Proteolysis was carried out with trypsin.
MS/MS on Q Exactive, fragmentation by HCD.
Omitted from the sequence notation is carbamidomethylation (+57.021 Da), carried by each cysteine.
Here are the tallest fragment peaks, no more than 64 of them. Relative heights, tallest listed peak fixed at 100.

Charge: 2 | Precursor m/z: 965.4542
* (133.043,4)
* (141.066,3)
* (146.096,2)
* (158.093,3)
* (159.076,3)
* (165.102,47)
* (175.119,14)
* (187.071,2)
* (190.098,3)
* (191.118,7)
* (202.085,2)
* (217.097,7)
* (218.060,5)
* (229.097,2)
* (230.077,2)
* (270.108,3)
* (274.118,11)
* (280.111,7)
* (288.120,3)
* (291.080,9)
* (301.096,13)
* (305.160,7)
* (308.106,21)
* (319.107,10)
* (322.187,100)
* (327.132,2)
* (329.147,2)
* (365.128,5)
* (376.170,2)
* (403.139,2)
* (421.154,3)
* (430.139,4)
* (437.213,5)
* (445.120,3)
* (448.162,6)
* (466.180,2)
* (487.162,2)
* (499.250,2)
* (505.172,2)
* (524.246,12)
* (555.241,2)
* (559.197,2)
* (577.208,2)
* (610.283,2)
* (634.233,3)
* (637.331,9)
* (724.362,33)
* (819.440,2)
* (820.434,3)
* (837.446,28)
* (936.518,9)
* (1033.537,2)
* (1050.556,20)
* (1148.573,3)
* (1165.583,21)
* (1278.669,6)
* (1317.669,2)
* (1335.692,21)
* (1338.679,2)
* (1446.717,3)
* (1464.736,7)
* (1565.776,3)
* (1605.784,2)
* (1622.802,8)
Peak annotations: y2 = 322.187, y6 = 724.362, y7 = 837.446, b2 = 308.106, y10 = 1165.583, y12 = 1335.692, y9 = 1050.556, y1 = 175.119, int. CGT-H2O = 301.096, y4 = 524.246, int. CGT = 319.107, y8 = 936.518, y5 = 637.331, y15 = 1622.802, y2-NH3 = 305.160, a2 = 280.111, y13 = 1464.736, y11 = 1278.669, b4-H2O = 448.162, int. CG = 218.060, y3 = 437.213, b3 = 365.128, immonium C(cam) = 133.043, int. GTE-H2O = 270.108, int. GTE = 288.120, y13-H2O = 1446.717, y14 = 1565.776, int. GT-H2O = 141.066, b6-H2O = 634.233, int. GT = 159.076, y1-NH3 = 158.093, b5-H2O = 577.208, int. DNV = 329.147, y12-H2O = 1317.669, int. EG = 187.071, y7-H2O = 819.440, y9-NH3 = 1033.537, y15-NH3 = 1605.784, b4 = 466.180, int. DN = 230.077
Sequence: FCGTEGLDNVLSLSDFR (prob. 99%)
Modifications: only the fixed ones | Formula: C83H128N22O29S | Calculated mass: 1928.8938 Da | Bond coverage: 15 of 16 | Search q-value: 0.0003 | Measured neutral mass: 1928.894 Da